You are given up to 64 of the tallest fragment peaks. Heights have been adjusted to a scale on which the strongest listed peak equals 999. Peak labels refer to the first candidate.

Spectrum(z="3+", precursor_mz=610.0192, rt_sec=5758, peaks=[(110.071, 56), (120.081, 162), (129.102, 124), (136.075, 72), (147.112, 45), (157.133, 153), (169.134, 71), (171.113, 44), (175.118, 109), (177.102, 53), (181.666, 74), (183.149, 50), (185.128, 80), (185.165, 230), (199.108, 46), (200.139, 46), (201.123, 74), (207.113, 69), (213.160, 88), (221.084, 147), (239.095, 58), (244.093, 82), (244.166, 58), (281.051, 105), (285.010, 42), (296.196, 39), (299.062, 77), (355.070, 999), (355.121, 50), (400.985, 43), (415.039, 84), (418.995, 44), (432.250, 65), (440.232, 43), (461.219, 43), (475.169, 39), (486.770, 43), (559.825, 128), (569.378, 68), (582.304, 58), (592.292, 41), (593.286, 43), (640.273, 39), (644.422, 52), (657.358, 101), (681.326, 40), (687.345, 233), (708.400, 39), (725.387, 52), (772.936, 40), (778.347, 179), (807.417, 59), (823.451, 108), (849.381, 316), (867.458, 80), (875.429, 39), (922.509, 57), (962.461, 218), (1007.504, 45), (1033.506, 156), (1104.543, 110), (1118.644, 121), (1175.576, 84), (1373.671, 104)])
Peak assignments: 110.071 (immonium H), 157.133 (a2), 175.118 (y1), 185.128 (b2), 559.825 (y11(2+)), 582.304 (y5), 708.400 (y14(2+)), 772.936 (y15(2+)), 823.451 (y8), 922.509 (y9), 1118.644 (y11)
Top hit: AIVESPLPVVGAINGHVR - 0.90
Modifications: none | Molecular formula: C82H138N24O23 | Cleavages seen: 8 of 17 | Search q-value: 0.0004 | Precursor neutral mass: 1827.036 Da | Residues the ladder does not order: A1-I2, S5-L7, P8-V9, G11-I13, N14-V17

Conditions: The biological source of the sample is Mycobacterium tuberculosis H37Rv. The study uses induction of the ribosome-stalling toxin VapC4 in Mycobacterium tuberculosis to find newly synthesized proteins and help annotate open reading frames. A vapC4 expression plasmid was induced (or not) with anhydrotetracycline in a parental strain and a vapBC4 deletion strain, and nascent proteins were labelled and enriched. Digest: trypsin. Analysis was carried out on Orbitrap Eclipse.